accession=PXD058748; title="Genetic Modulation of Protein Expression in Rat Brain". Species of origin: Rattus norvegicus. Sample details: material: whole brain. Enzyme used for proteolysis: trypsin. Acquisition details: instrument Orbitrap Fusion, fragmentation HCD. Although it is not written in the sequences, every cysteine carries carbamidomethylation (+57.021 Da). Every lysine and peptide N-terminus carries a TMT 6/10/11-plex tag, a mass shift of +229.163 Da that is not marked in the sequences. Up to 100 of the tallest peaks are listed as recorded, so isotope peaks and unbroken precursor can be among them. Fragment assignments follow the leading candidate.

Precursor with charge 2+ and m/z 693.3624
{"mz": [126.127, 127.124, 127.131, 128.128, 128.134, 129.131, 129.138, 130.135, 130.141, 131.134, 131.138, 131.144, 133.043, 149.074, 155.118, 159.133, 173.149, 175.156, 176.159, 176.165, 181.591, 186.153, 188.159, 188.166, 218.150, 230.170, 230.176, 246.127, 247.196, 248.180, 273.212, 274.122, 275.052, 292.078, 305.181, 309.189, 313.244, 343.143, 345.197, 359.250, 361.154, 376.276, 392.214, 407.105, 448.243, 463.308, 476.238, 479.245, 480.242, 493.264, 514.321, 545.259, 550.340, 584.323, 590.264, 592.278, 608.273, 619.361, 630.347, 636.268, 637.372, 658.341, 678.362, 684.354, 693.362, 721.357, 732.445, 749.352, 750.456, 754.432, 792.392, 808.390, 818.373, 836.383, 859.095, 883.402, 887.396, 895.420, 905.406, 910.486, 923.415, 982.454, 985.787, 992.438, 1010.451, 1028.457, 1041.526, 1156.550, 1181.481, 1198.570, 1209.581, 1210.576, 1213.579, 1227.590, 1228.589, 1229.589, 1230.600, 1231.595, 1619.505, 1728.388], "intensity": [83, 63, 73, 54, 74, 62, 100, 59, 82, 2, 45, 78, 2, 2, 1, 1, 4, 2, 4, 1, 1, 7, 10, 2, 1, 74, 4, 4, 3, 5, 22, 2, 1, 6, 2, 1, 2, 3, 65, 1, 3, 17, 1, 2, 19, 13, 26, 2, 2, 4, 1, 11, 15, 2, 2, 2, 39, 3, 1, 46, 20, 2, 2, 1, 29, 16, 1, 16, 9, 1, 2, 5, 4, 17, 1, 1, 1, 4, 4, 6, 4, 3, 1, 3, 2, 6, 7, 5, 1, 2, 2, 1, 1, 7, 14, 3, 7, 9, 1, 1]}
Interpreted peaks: 126.127 [reporter ion]; 127.124 [reporter ion]; 127.131 [reporter ion]; 128.128 [reporter ion]; 128.134 [reporter ion]; 129.131 [reporter ion]; 129.138 [reporter ion]; 130.135 [reporter ion]; 130.141 [reporter ion]; 131.134 [reporter ion]; 131.138 [reporter ion]; 131.144 [reporter ion]; 133.043 [immonium C(cam)]; 230.170 [tag ion]; 246.127 [internal CL-CO]; 274.122 [internal CL]; 292.078 [internal MC]; 343.143 [internal CLS-H2O]; 345.197 [b1]; 359.250 [y1-NH3]; 361.154 [internal CLS]; 376.276 [y1]; 448.243 [a2]; 463.308 [y2]; 476.238 [b2]; 550.340 [y3]; 608.273 [a3]; 619.361 [y4-H2O]; 636.268 [b3]; 637.372 [y4]; 684.354 [parent-H2O^2]; 693.362 [parent^2]; 721.357 [a4]; 732.445 [y5-H2O]; 749.352 [b4]; 750.456 [y5]; 808.390 [a5]; 818.373 [b5-H2O]; 836.383 [b5]; 895.420 [a6]; 905.406 [b6-H2O]; 910.486 [y6]; 923.415 [b6]; 982.454 [a7]; 992.438 [b7-H2O]; 1010.451 [b7]; 1041.526 [y7]
ID: DMCLSSSK
How sure: confident
Monoisotopic mass: 1384.7096 Da | Share of listed intensity explained: 88% | Backbone bonds with an ion: 7 of 7 | From protein: Synaptic vesicle glycoprotein 2B (Sv2b, Q63564) | Protein positions: 139-146 | Measured neutral mass: 1384.710 Da | Order not shown by the fragments: none